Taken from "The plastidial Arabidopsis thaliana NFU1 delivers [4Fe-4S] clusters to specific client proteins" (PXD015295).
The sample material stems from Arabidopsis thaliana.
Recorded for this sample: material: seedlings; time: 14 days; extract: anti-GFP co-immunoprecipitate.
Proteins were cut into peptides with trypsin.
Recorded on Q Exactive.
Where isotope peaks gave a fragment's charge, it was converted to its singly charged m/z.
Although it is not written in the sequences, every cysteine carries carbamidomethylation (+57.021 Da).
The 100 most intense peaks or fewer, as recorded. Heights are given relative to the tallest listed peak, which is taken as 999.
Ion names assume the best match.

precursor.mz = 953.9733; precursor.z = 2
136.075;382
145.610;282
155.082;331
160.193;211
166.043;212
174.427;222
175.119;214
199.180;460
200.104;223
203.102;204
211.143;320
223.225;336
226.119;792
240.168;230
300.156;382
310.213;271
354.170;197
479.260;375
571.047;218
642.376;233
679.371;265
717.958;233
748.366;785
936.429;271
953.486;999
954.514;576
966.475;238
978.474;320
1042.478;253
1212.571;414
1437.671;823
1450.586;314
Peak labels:
1437.671	y12
748.366	y6
1212.571	y10
300.156	b3
978.474	y8-CH4SO
1042.478	y8
175.119	y1
Best match: ALDLGPQGIM(ox)FPM(ox)IESR
Reliability: good, 90%
Modifications: oxidation on M10 and oxidation on M13
Molecular formula: C83H135N21O26S2
Share of listed intensity explained: 28%
Bond coverage: 6 of 16
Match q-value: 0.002
Neutral mass: 1905.932 Da
Order not fixed by the main ion series: A1-D3, L4-G5, P6-Q7, G8-I9, M10-F11, P12-S16